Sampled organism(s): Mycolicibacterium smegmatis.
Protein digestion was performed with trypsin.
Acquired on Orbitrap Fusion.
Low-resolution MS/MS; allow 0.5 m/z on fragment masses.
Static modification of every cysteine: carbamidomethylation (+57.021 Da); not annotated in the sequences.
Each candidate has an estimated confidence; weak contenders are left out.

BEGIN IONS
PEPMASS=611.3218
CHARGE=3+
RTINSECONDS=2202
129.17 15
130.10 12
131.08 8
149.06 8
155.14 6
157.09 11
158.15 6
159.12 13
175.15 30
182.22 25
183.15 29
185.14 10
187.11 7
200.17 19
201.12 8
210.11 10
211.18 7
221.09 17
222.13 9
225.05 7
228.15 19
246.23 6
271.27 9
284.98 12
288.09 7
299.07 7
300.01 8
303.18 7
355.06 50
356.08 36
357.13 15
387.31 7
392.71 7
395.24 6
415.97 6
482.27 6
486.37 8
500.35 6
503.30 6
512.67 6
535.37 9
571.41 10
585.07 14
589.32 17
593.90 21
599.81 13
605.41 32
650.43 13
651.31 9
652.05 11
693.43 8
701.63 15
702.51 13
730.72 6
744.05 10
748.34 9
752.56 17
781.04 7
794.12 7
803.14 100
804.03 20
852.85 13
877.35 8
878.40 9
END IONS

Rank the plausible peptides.
QVTTTDRDESQALVLR - high

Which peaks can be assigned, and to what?
175.15 [y1], 288.09 [y2], 387.31 [y3], 500.35 [y4], 571.41 [y5], 593.90 [y10^2], 752.56 [y13^2], 803.14 [y14^2], 852.85 [y15^2], 228.15 [b2], 157.09 [y1-H2O], 271.27 [y2-NH3], 482.27 [y4-H2O], 210.11 [b2-H2O], 200.17 [a2], 503.30 [a5], 605.41 [p-H2O^3]